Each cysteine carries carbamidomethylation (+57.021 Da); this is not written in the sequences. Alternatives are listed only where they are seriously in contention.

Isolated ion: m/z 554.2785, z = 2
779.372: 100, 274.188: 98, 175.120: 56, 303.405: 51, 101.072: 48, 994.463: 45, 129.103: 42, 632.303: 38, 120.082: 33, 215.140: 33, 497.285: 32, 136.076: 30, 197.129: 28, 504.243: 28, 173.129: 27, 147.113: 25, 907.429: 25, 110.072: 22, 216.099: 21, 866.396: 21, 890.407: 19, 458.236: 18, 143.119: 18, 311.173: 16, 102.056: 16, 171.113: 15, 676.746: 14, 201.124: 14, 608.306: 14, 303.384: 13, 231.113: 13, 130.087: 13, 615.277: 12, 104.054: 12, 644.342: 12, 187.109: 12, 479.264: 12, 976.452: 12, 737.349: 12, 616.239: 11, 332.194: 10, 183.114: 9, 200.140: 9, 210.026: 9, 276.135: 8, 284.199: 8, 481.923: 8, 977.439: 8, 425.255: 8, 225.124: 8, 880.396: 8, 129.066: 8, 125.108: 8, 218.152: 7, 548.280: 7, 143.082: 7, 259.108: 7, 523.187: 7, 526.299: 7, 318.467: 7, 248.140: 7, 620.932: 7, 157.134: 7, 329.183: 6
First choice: LSQFQDDVR 99%
Elemental formula: C47H74N14O17; Error: +6.1 ppm; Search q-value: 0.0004; From protein: Methionine--tRNA ligase, mitochondrial (MetRS-m, Q9VFL5); Location: 186-194; Organism: Drosophila melanogaster; Neutral mass: 1106.542 Da; Stretches of unproven order: none
Annotation: Imm-Q (101.072); Imm-F (120.082); a2 (173.129); y1 (175.120); b2-H2O (183.114); b2 (201.124); int. SQ (216.099); int. QF-CO (248.140); y2 (274.188); int. QF (276.135); b3-H2O (311.173); b3 (329.183); y4 (504.243); y5-NH3 (615.277); y5 (632.303); y6 (779.372); y7-NH3 (890.407); y7 (907.429); y8-H2O (976.452); y8-NH3 (977.439); y8 (994.463)
Looks chimeric with: EIEEEFNAK/2 at m/z 554.76, with y1 (147.113); y2 (218.152); y3 (332.194); y4 (479.264); y5 (608.306); y6 (737.349); y7 (866.396)

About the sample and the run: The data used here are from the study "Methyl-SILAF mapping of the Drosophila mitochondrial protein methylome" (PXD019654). Species: Drosophila melanogaster. Cleaved with trypsin. Fragmentation = HCD.